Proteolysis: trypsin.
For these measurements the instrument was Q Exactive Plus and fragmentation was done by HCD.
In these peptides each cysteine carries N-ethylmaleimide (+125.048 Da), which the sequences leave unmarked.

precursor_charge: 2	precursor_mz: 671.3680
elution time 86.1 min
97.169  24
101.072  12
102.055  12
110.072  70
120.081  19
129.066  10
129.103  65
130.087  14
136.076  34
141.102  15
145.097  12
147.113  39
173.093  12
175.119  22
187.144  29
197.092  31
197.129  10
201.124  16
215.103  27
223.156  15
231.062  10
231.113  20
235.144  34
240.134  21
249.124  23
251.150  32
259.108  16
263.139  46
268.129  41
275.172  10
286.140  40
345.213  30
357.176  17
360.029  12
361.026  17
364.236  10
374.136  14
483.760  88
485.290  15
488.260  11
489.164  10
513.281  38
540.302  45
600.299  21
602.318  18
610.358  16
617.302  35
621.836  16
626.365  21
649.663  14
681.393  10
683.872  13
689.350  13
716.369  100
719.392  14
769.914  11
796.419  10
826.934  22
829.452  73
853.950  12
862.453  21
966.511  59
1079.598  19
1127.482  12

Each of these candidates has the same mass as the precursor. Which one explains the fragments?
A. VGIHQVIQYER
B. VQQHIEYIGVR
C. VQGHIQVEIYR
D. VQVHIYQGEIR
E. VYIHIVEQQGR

VYIHIVEQQGR, choice E.

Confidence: 0.99
What each peak is: Q immonium 101.072 | E immonium 102.055 | H immonium 110.072 | Y immonium 136.076 | y1 175.119 | internal IH-CO 223.156 | a2 235.144 | internal IH 251.150 | b2 263.139 | internal VEQ 357.176 | internal IHI 364.236 | y8^2 483.760 | a4 485.290 | y4 488.260 | b4 513.281 | y9^2 540.302 | y5 617.302 | y10^2 621.836 | b5 626.365 | y6 716.369 | y7 829.452 | y8 966.511 | y9 1079.598